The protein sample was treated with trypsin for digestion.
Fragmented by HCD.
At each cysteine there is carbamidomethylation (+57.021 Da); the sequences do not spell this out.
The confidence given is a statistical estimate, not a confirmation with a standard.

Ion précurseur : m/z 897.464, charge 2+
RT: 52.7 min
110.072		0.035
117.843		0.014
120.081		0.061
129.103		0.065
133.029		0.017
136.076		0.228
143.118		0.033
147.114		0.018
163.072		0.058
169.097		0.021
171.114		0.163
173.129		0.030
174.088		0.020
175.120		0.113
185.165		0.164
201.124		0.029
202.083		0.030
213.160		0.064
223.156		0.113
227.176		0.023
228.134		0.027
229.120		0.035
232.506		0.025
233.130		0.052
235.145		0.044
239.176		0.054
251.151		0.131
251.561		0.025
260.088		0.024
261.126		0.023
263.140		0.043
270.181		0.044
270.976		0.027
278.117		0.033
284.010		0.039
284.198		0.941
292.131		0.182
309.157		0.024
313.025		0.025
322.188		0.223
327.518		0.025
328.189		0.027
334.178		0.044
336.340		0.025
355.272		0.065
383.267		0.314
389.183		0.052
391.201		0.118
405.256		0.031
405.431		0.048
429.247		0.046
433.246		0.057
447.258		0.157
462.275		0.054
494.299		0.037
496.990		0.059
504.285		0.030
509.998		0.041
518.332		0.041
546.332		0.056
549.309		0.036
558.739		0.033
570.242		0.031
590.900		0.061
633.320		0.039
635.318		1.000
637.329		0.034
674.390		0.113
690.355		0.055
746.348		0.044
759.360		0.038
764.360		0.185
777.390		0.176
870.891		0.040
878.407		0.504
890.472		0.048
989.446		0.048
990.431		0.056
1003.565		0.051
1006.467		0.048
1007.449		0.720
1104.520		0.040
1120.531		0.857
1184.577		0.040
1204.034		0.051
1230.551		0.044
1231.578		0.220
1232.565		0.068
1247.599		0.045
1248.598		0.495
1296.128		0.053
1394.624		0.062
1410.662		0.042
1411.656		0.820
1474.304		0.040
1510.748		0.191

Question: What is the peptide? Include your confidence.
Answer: {"GLIVYQLENQ[Deamidated]PSEFR": "98%"}

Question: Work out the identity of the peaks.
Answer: 175.120: y1 +R; 322.188: y2 +F; 635.318: y5 +PSE; 764.360: y6 +Q[Deamidated]; 878.407: y7 +N; 1007.449: y8 +E; 1120.531: y9 +L; 1248.598: y10 +Q; 1411.656: y11 +Y; 171.114: b2 +GL; 284.198: b3 +I; 383.267: b4 +V; 546.332: b5 +Y; 674.390: b6 +Q; 746.348: y6-H2O; 989.446: y8-H2O; 1394.624: y11-NH3; 143.118: a2; 355.272: a4; 518.332: a5; 185.165: int IV-CO; 213.160: int IV; 227.176: int LI; 235.145: int VY-CO; 263.140: int VY; 292.131: int YQ; 391.201: int VYQ; 504.285: int IVYQ; 120.081: immonium F; 136.076: immonium Y